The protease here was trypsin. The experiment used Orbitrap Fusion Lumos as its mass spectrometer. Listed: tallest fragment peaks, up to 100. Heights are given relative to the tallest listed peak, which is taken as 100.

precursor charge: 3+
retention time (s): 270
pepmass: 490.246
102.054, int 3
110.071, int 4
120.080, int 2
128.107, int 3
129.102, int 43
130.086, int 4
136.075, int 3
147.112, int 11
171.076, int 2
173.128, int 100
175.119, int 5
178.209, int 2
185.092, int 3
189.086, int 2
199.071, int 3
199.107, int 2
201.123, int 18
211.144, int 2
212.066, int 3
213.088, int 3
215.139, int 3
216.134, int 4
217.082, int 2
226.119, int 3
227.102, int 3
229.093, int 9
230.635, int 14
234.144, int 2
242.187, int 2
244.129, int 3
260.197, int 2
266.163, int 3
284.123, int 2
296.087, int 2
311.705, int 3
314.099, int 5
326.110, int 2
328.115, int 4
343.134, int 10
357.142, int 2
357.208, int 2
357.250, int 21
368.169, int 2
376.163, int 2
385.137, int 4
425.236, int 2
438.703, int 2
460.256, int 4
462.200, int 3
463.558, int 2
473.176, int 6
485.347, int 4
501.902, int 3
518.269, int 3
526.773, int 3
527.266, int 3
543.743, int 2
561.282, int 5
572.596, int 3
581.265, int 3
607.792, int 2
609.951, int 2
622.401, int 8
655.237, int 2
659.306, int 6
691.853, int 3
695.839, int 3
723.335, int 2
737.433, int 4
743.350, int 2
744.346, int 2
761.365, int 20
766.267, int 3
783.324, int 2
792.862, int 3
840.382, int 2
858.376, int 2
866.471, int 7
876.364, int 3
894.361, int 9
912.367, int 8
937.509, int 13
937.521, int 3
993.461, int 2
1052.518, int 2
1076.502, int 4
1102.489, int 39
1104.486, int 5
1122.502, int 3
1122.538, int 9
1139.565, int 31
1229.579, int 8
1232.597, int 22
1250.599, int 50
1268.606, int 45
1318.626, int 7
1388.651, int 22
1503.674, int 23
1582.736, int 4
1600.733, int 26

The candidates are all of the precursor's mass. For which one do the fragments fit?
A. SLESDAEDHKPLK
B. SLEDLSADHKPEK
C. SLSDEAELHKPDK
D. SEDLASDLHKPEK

A, namely SLESDAEDHKPLK. Series b and y, matched ions: 13 for A, 4 for B, 6 for C and 3 for D.

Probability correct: 99%
Labelled peaks: 173.128: a2; 1250.599: y11-H2O; 1268.606: y11; 129.102: y1-H2O; 1139.565: y10; 357.250: y3; 201.123: b2; 937.509: y8; 147.112: y1; 1122.538: y10-NH3; 622.401: y5; 866.471: y7; 561.282: y10-H2O^2; 460.256: y8-H2O^2; 130.086: y1-NH3; 737.433: y6; 110.071: H immonium; 485.347: y4; 102.054: E immonium; 199.071: ES-H2O internal; 266.163: HK internal; 526.773: y9^2; 311.705: y5^2; 260.197: y2; 217.082: ES internal; 189.086: ES-CO internal; 211.144: PL internal; 242.187: y2-H2O